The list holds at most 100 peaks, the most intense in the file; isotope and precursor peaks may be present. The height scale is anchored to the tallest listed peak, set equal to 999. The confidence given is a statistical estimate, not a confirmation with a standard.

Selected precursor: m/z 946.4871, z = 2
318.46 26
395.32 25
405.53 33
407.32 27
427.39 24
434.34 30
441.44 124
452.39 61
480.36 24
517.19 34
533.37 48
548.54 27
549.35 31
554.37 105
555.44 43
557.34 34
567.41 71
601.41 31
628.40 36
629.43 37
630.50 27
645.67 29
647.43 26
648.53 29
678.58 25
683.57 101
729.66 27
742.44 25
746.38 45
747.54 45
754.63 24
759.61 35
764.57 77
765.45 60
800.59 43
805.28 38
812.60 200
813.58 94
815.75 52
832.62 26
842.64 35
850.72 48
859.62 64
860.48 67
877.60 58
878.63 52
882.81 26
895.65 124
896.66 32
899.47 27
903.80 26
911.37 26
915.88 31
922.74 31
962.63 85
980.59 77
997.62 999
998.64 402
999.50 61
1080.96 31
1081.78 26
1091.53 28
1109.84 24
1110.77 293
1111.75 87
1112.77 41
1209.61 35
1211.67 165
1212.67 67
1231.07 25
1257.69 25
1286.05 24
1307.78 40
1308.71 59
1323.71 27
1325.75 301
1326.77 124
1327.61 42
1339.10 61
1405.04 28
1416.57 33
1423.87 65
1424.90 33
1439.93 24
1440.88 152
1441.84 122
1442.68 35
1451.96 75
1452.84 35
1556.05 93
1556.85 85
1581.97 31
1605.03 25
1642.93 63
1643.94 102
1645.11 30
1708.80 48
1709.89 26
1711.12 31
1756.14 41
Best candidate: K(+8.01)LSDDNTIGQEEIQQR(+10.01) - 0.99
Modified residues: a heavy SILAC label on K1 and a heavy SILAC label on R16
Chemical formula: C64[13C]12H128N18[15N]6O31
Calculated mass: 1890.9402 Da
Mass error: +10.3 ppm
Share of listed intensity explained: 61%
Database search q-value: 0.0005
From protein: Spectrin alpha chain, non-erythrocytic 1 (Sptan1, P16546)
Protein's organism: Mus musculus
Fragment ions:
y3	441.44
y4	554.37
y5	683.57
y6	812.60
y8	997.62
y9	1110.77
y10	1211.67
y11	1325.75
y12	1440.88
y13	1556.05
y14	1642.93
y15	1756.14
b4	452.39
b5	567.41
b8	895.65
b13	1451.96
y11-H2O	1307.78
b4-H2O	434.34
b7-H2O	764.57
b8-H2O	877.60
a7	754.63
y4 M+1	555.44
y6 M+1	813.58
b8 M+1	896.66
y8 M+1	998.64
y9 M+1	1111.75
y10 M+1	1212.67
y11 M+1	1326.77
y12 M+1	1441.84
b13 M+1	1452.84

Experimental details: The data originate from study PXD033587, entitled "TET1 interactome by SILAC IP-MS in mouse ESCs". The material is from Mus musculus. Conditions of this sample: material: embryonic stem cells; silac mix: empty vector IP (light) vs Tet1 FLAG IP (heavy). Enzyme: trypsin. Mass spectrometer: LTQ Orbitrap Velos. Fragmentation method: CID. Fragment masses are of low resolution, good to about 0.5 m/z.